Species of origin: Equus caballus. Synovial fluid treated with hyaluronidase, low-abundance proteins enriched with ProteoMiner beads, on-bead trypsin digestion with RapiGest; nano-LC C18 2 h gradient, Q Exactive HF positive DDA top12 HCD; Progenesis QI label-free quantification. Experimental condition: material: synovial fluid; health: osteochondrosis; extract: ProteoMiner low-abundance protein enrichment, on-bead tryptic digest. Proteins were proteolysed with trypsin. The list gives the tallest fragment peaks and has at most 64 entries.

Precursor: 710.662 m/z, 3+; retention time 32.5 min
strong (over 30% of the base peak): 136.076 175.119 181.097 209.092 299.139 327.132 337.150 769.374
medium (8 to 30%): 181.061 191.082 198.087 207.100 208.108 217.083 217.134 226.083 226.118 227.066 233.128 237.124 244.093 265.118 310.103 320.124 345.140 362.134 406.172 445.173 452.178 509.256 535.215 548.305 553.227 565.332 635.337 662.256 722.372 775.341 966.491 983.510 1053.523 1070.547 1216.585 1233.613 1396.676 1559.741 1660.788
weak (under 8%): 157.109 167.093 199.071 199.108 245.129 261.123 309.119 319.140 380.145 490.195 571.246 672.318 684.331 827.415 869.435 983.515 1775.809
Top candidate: EPQDTYYYSPFSSPHRR, probability 0.99
Modifications: none | Theoretical neutral mass: 2128.9603 Da | Matched intensity: 68% | Bonds covered: 9 of 16 | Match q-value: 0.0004 | Source protein: Clusterin (CLU, Q29482) | Protein's organism: Equus caballus | Order not shown by the fragments: E1-Q3, P10-S13, P14-R16
Fragment assignments: y(1) +R (175.119); y(4) +PHR (565.332); y(8) (983.515); y(9) +S (1070.547); y(10) +Y (1233.613); y(11) +Y (1396.676); y(12) +Y (1559.741); y(13) +T (1660.788); y(14) +D (1775.809); y(1)-H2O (157.109); y(4)-NH3 (548.305); y(5)-NH3 (635.337); y(6)-NH3 (722.372); y(7)-NH3 (869.435); y(8)-NH3 (966.491); y(9)-NH3 (1053.523); y(10)-NH3 (1216.585); b(2)-H2O (209.092); b(3)-H2O (337.150); b(4)-H2O (452.178); b(5)-H2O (553.227); a(2) (199.108); DT-H2O internal (199.071); DT internal (217.083); PF-CO internal (217.134); PQ internal (226.118); TY-CO internal (237.124); QD internal (244.093); PF internal (245.129); TY internal (265.118); YY-CO internal (299.139); YY internal (327.132); QDT internal (345.140); DTY-H2O internal (362.134); DTY internal (380.145); YYY internal (490.195); imm. Y (136.076)